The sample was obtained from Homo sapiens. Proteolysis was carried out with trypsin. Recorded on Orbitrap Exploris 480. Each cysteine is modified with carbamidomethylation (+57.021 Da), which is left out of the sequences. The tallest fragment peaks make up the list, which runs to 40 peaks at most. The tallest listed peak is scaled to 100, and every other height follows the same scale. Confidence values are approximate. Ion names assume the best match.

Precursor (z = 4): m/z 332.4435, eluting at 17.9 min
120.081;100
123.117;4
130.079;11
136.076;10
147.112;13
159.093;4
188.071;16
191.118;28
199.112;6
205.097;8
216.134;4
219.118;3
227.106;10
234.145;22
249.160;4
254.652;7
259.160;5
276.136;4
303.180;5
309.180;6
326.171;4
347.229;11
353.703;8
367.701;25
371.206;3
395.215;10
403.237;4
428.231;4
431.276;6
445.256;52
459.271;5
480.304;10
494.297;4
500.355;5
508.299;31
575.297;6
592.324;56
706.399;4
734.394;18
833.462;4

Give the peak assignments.
y1 +K at 147.112, y2 +S at 234.145, y3 +L at 347.229, y4 +F at 494.297, b3 +RTH at 395.215, b4 +L at 508.299, b4(2+) at 254.652, b5(2+) +P at 303.180, b6 +E at 734.394, b6(2+) at 367.701, b7 +V at 833.462, y2-18 at 216.134, a4 at 480.304, a6 at 706.399, internal-PEV at 326.171, F immonium at 120.081

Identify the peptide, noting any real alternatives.
RTHLPEVFLSK (confidence 0.99)

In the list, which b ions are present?
b3, b4, b5, b6 and b7.

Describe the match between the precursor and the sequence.
The calculated m/z comes out at 332.4437, for an error of -0.5 ppm.